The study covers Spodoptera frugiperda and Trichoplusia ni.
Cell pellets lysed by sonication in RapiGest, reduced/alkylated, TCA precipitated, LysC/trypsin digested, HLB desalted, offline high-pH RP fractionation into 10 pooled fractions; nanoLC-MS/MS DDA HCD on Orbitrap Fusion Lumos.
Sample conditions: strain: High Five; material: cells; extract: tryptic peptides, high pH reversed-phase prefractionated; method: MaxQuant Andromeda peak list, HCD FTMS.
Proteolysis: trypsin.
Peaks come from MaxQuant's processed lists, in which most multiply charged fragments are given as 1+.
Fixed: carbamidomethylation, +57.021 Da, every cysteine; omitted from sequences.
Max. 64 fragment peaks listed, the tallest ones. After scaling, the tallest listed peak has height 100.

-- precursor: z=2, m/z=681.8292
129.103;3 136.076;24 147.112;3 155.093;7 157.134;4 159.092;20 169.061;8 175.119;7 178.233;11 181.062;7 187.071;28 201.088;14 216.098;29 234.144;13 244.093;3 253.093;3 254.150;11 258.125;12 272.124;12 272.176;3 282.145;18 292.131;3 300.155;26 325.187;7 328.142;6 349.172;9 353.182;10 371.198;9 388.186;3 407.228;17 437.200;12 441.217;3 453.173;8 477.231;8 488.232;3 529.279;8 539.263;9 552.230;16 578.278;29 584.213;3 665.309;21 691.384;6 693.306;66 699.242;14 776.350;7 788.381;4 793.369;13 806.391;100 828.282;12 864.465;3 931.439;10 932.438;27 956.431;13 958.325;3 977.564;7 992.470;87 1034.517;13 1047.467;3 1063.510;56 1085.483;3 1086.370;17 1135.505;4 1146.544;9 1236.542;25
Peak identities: 147.112 y1 | 234.144 y2 | 349.172 y3 | 477.231 y4 | 578.278 y5 | 693.306 y6 | 806.391 y7 | 992.470 y8 | 1063.510 y9 | 187.071 b2 | 300.155 b3 | 371.198 b4 | 129.103 y1-H2O | 788.381 y7-H2O | 169.061 b2-H2O | 282.145 b3-H2O | 353.182 b4-H2O | 539.263 b5-H2O | 216.098 int(QD-CO) | 244.093 int(QD) | 258.125 int(AW) | 159.092 imm(W)
Possible peptides:
- EGLAWIDTQDSK: 99%
PTMs: none | Elemental formula: C59H91N15O22 | Monoisotopic mass: 1361.6463 Da | Error: -1.8 ppm | Matched intensity: 58% | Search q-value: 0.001 | From protein: Vacuolar-sorting protein SNF8 (LOC113499893, A0A7E5W7S4) | Observed mass: 1361.644 Da